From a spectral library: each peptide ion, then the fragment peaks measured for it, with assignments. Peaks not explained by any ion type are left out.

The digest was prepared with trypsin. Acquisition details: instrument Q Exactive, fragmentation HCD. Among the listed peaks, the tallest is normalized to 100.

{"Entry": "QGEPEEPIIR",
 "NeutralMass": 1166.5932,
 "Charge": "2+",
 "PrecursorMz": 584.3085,
 "masses": [84.045, 86.097, 101.072, 102.056, 168.078, 175.120, 186.088, 199.109, 199.181, 227.104, 227.176, 297.121, 298.105, 315.131, 356.147, 418.238, 427.244, 498.342, 575.301, 627.384, 756.425, 853.481, 982.527],
 "heights": [22, 63, 15, 26, 19, 21, 34, 7, 8, 26, 13, 19, 21, 42, 12, 15, 78, 49, 73, 26, 7, 100, 11],
 "assignment": ["E-H2O immonium", "L/I immonium", "a1", "E immonium", "b2-H2O", "y1", "b2", "int. EP-CO", "int. II-CO", "int. EP", "int. II", "b3-H2O", "b3-NH3", "b3", "int. EPE", "y7-H2O++", "y7++", "y4", "p-H2O++", "y5", "y6", "y7", "y8"]}
How sure: confident